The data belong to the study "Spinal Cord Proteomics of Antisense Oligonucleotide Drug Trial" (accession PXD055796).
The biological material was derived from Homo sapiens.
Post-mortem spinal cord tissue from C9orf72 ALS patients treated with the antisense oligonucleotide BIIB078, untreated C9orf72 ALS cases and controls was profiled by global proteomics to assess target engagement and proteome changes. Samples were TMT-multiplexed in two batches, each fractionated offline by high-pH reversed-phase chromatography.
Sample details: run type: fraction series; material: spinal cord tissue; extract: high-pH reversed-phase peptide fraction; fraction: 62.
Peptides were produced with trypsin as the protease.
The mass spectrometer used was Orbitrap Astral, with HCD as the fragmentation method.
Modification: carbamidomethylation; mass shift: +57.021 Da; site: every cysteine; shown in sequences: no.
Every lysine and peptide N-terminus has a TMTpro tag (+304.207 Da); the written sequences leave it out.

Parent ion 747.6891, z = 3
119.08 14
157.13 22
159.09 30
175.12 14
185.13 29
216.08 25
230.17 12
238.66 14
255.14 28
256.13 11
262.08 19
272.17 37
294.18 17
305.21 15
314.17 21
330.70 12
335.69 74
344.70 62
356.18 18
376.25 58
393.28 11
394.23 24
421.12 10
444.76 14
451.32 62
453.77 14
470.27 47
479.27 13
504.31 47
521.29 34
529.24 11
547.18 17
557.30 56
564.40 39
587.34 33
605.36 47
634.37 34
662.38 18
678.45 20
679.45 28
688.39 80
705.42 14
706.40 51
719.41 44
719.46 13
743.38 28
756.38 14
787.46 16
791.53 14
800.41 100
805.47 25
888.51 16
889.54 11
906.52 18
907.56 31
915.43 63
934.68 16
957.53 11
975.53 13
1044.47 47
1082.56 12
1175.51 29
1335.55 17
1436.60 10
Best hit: AQTTVTCMEN(+0.98)GWSPTPR 99%
Elemental formula: C88[13C]7H150N24[15N]2O32S2
Theoretical neutral mass: 2240.0526 Da
Matched intensity: 52%
Bonds covered: 15 of 16
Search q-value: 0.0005
Protein: Complement factor H (CFH, P08603)
Residues the ladder does not order: P14-T15
Peaks accounted for:
mz,ion
800.41,y7
688.39,b4-H2O
915.43,y8
376.25,b1
557.30,y5
706.40,b4
1044.47,y9
504.31,b2
605.36,b3
470.27,y4
272.17,y2
587.34,b3-H2O
159.09,Imm-W
1175.51,y10
743.38,y6
255.14,y2-NH3
805.47,b5
262.08,int. TC
906.52,b6
1335.55,y11
787.46,b5-H2O
888.51,b6-H2O
305.21,tag ion
175.12,y1
1436.60,y12
421.12,int. CME